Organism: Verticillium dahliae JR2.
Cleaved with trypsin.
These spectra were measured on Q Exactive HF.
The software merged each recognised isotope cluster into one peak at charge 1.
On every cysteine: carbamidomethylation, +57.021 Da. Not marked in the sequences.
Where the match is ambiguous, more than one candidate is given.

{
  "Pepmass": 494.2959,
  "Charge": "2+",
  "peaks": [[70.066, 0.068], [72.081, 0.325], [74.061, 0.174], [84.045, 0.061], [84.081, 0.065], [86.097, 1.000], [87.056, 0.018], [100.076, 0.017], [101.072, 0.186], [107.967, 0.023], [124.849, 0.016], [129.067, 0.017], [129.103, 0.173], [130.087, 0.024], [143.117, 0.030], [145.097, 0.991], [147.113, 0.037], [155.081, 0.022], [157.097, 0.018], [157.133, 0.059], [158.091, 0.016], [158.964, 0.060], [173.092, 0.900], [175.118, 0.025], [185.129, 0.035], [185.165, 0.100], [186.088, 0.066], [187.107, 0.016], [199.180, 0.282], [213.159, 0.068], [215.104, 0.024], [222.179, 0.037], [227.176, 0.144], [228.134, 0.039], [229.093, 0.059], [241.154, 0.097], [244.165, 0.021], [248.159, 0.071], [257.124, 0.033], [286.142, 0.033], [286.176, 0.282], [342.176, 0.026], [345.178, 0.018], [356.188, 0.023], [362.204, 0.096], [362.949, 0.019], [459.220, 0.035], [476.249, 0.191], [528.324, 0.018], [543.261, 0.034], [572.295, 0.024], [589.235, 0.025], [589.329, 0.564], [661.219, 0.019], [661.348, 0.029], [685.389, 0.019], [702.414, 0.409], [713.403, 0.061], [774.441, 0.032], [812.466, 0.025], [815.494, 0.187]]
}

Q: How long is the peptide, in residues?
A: Its length is 9 residues.

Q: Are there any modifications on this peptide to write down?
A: No, none to report.

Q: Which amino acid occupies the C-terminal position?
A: K (lysine).

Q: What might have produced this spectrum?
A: {"TALLLNNTK": "near certain"}

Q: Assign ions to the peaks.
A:
- 147.113: y1
- 248.159: y2
- 362.204: y3
- 476.249: y4
- 589.329: y5
- 702.414: y6
- 815.494: y7
- 173.092: b2
- 286.176: b3
- 129.103: y1-H2O
- 130.087: y1-NH3
- 345.178: y3-NH3
- 459.220: y4-NH3
- 685.389: y6-NH3
- 155.081: b2-H2O
- 74.061: a1
- 145.097: a2
- 157.133: int AL-CO
- 185.129: int AL
- 199.180: int LL-CO
- 227.176: int LL
- 228.134: int LN
- 229.093: int NN
- 342.176: int LNN
- 84.081: imm. K-NH3
- 86.097: imm. L/I
- 87.056: imm. N

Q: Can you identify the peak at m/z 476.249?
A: That's y4 at m/z 476.249, in other words the last 4 residues (NNTK), charge 1+.

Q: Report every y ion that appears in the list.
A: y1, y2, y3, y4, y5, y6 and y7.

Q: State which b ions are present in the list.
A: b2 and b3.

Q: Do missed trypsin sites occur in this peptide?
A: No missed cleavages.